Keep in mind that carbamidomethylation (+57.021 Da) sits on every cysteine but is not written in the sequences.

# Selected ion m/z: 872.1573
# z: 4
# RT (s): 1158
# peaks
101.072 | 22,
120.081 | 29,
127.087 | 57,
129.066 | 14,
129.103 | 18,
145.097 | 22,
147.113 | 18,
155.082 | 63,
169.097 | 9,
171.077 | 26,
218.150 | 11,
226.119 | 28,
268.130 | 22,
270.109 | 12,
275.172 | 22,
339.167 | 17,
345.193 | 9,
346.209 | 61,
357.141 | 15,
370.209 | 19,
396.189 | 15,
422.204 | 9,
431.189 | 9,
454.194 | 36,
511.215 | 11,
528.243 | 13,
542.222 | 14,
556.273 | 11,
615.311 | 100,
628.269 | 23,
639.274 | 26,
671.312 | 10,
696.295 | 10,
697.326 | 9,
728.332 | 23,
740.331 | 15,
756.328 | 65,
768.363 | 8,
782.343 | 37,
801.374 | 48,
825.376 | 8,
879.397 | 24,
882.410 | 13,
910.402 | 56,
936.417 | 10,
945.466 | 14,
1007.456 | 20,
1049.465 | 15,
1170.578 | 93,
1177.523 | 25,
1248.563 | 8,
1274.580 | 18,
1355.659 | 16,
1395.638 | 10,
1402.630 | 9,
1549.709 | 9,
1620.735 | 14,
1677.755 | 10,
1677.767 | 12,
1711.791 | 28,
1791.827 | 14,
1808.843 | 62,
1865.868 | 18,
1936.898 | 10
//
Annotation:
147.11,y1 +K
218.15,y2 +A
275.17,y3 +G
346.21,y4 +A
615.31,y7 +PGD
801.37,y9 +GE
1170.58,y13
1355.66,y15 +GQ
1711.79,y19
1808.84,y20 +P
1865.87,y21 +G
1936.90,y22 +A
129.07,b2 +GA
756.33,b8
910.40,b10 +PG
1007.46,b11 +P
1177.52,b13 +P[+15.9949]G
1274.58,b14 +P
1402.63,b16 +AG
1549.71,b17 +F
1620.74,b18 +A
1677.77,b19 +G
129.10,y1-H2O
1791.83,y20-NH3
879.40,b20-NH3 2+
101.07,a2
728.33,a8
882.41,a10
127.09,int PG-CO
155.08,int PG
169.10,int PA
171.08,int P[+15.9949]G
226.12,int GPA
268.13,int GPP[+15.9949]
270.11,int PGD
339.17,int P[+15.9949]GPA
357.14,int AP[+15.9949]GD
370.21,int P[+15.9949]GAK
396.19,int P[+15.9949]GPAG
422.20,int PGPP[+15.9949]G
454.19,int PP[+15.9949]GAD
511.22,int PP[+15.9949]GADG
542.22,int P[+15.9949]GADGQ
556.27,int P[+15.9949]GAKGE
628.27,int P[+15.9949]GDRGE
120.08,imm F
Proposed sequence: GAP[+15.9949]GDRGEPGPP[+15.9949]GPAGFAGPP[+15.9949]GADGQP[+15.9949]GAKGEPGDAGAK
Reliability: 45%
Runners-up: GAPGDRGEP[+15.9949]GPP[+15.9949]GPAGFAGPP[+15.9949]GADGQP[+15.9949]GAKGEPGDAGAK (confidence 15%)
The peaks do not settle the modification site.

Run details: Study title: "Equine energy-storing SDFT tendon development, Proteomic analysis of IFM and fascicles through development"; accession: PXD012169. Species of origin: Equus caballus. Cleavage enzyme: trypsin. MS/MS acquired on Q Exactive.